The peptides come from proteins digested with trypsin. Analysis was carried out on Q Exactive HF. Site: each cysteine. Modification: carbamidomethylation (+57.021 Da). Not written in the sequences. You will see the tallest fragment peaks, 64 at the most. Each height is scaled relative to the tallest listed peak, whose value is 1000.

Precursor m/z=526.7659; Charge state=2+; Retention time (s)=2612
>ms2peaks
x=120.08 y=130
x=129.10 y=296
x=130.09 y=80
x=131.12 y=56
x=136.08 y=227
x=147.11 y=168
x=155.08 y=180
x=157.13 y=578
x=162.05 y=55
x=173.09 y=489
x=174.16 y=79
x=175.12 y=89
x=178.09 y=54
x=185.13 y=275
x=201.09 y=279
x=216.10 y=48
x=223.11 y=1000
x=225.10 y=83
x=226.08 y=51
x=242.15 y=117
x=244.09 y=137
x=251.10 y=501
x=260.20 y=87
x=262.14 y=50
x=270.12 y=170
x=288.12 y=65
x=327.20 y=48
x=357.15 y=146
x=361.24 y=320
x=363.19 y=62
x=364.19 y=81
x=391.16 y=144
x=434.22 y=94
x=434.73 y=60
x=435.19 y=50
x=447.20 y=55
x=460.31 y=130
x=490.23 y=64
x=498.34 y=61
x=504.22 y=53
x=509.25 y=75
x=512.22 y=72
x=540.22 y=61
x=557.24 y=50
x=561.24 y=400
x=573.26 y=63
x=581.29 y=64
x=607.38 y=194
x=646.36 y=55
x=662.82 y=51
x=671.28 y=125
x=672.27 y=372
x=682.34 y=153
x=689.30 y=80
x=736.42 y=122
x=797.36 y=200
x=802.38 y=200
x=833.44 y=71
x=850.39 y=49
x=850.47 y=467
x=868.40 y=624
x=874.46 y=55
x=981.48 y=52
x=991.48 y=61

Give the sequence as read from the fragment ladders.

Precursor record: m/z 526.7659 | charge 2+ | neutral mass 1051.517 Da.

y series, C-terminal end first, starting from the mass of water plus a proton (19.018):
y1 147.11: +128.09 = K
y2 262.14: +115.03 = D
y3 363.19: +101.05 = T
y4 434.22: +71.03 = A
y5 581.29: +147.07 = F
y6 682.34: +101.05 = T
y7 797.36: +115.02 = D
y8 868.40: +71.04 = A
y9 981.48: +113.08 = L/I
Step from the last y ion to MH+: 71.04 = A

ALADTFATDK matches; calculated mass 1051.519 Da. The ladders do not distinguish L from I.

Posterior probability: 99%
Ions assigned:
ion	m/z
y(8)	868.40
a(2)	157.13
y(1)-H2O	129.10
b(2)	185.13
y(7)	797.36
y(1)	147.11
y(6)	682.34
F immonium	120.08
y(4)	434.22
y(1)-NH3	130.09
int. ADT	288.12
y(5)	581.29
y(3)	363.19
y(9)	981.48
y(2)	262.14
int. ADTF	435.19
y(8)-H2O	850.39